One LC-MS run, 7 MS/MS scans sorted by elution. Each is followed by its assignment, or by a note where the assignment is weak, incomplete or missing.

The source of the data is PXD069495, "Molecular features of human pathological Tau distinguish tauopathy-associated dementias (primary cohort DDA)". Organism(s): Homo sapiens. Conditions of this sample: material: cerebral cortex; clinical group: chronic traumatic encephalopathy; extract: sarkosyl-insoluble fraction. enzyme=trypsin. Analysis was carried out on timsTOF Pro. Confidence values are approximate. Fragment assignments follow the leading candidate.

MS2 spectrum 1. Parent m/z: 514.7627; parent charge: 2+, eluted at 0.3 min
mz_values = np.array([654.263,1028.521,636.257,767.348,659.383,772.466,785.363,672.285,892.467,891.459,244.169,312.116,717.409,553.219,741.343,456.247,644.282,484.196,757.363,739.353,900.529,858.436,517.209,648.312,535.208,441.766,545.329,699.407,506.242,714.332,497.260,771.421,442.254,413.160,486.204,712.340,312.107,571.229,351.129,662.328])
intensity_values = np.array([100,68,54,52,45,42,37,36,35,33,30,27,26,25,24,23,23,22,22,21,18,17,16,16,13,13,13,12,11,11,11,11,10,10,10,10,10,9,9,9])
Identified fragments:
244.169	y2
545.329	y5
717.409	y7
891.459	y8
312.116	b2
413.160	b3
484.196	b4
571.229	b5
672.285	b6
785.363	b7
699.407	y7-H2O
553.219	b5-H2O
654.263	b6-H2O
767.348	b7-H2O
644.282	a6
757.363	a7
506.242	precursor-NH3^2
1028.521	precursor
892.467	y8 iso1
What it could be: {"HC(pam)TASTLPK": "99%"}
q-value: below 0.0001; Source protein: Cytoskeleton-associated protein 5 (CKAP5, Q14008); Organism: Homo sapiens; Residues whose order the peaks leave open: P8-K9

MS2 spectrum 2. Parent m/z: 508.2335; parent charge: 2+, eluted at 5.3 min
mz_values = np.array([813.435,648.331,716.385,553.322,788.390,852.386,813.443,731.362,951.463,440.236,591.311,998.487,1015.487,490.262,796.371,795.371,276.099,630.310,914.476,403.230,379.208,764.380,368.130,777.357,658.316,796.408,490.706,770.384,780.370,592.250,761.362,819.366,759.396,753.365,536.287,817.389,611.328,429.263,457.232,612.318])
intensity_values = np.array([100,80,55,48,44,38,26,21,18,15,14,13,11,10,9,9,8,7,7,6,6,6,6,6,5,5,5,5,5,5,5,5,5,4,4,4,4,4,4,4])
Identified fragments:
403.230	y3
490.262	y4
591.311	y5
648.331	y6
795.371	y7
852.386	y8
368.130	b3
630.310	y6-H2O
777.357	y7-H2O
788.390	y8-CH4SO
796.371	y7 iso1
What it could be: {"YGM(ox)GTSVER": "99%"}
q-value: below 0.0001; Source protein: Pyruvate dehydrogenase E1 component subunit alpha, somatic form, mitochondrial (PDHA1, P08559); Organism: Homo sapiens; Residues whose order the peaks leave open: V7-R9

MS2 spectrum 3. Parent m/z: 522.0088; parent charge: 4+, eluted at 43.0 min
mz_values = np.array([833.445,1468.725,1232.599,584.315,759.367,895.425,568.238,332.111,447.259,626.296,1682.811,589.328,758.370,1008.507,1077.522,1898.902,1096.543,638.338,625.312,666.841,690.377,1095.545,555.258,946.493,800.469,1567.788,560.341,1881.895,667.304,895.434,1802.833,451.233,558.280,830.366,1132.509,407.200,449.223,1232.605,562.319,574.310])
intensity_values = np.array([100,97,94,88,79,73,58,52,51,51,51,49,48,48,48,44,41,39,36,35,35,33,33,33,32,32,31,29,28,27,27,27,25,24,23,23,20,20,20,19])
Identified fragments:
584.315	y4
758.370	y5
895.425	y6
1008.507	y7
1095.545	y8
1232.599	y9
1468.725	y11
1567.788	y12
1682.811	y13
1898.902	y15
1077.522	y8-H2O
1881.895	y15-NH3
332.111	int. SED
451.233	int. DVHV
1096.543	y8 iso1
What it could be: {"SVSEDVHVHSLHC(pam)YFVR": "99%"}
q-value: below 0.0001; Source protein: Acyl-coenzyme A thioesterase 8 (ACOT8, O14734); Organism: Homo sapiens; Residues whose order the peaks leave open: S1-V2, S3-E4, H7-V8, Y14-R17

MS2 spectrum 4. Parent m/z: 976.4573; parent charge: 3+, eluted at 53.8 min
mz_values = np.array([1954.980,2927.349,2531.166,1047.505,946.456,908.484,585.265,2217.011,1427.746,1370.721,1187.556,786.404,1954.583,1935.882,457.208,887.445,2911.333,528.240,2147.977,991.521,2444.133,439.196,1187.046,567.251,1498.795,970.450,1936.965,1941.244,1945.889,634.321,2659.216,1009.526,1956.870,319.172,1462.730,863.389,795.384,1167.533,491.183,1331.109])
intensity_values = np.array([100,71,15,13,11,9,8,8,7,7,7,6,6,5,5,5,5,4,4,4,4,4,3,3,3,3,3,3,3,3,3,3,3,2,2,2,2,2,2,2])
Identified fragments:
2217.011	y19
1187.046	y21^2
2444.133	y22
2531.166	y23
2659.216	y25
863.389	b18^2
1187.556	b14-H2O
970.450	precursor-H2O^3
2927.349	precursor
What it could be: {"GPNGASAGVAAQHSQC(pam)FAAWYGHC(pam)PGLK": "60%", "other": "40%"}

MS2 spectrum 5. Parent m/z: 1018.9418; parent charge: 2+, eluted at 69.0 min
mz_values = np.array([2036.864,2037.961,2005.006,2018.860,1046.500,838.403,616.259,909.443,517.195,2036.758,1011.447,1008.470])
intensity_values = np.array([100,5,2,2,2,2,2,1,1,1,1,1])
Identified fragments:
838.403	y8
909.443	y9
1046.500	y10
517.195	b4
616.259	b5
2036.864	precursor
What it could be: {"(pyro)-QEFEVMEDHAGTYGLGDR": "90%"}
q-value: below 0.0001; Source protein: Microtubule-associated protein tau (MAPT, P10636); Organism: Homo sapiens; Residues whose order the peaks leave open: Q1-E4, M6-D8, G11-R18

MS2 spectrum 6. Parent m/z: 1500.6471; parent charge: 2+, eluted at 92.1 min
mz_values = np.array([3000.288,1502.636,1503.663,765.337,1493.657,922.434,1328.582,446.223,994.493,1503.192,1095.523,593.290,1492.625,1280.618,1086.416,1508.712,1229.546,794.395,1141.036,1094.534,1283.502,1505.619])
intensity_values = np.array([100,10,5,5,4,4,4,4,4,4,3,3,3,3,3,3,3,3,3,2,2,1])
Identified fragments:
446.223	y3
593.290	y4
922.434	y7
1094.534	y9
1280.618	y10
1508.712	y12
765.337	b7-H2O
1086.416	b9-H2O
3000.288	precursor
What it could be: {"EPVVNDEM(ox)C(pam)DVC(pam)EVWTAESLFPC(pam)R": "90%"}
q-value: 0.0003; Source protein: PHD finger protein 24 (PHF24, Q9UPV7); Organism: Homo sapiens; Residues whose order the peaks leave open: E1-C12, E13-V14, T16-A17, E18-L20, P22-R24

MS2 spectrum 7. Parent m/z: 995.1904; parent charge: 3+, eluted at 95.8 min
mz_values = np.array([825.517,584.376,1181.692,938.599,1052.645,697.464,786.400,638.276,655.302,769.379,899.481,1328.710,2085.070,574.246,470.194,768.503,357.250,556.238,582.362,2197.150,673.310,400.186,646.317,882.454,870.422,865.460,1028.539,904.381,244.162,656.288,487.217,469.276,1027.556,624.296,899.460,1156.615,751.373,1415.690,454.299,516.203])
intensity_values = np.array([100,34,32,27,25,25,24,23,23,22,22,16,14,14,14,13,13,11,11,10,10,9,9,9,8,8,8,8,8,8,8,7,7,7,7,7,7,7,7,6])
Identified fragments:
244.162	y2
357.250	y3
584.376	y5
697.464	y6
768.503	y7
825.517	y8
938.599	y9
1052.645	y10
1181.692	y11
1328.710	y12
2085.070	y20
400.186	b4
487.217	b5
574.246	b6
673.310	b7
786.400	b8
899.481	b9
1027.556	b11
470.194	b5-NH3
556.238	b6-H2O
655.302	b7-H2O
656.288	b7-NH3
769.379	b8-NH3
882.454	b9-NH3
454.299	int. IQVL
What it could be: {"NEGVSSVLLGASNADQLM(ox)ENIGAIQVLPK": "99%"}
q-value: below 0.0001; Source protein: Voltage-gated potassium channel subunit beta-2 (KCNAB2, Q13303); Organism: Homo sapiens; Residues whose order the peaks leave open: N1-V4, G10-A11, S12-L17, Q25-V26, P28-K29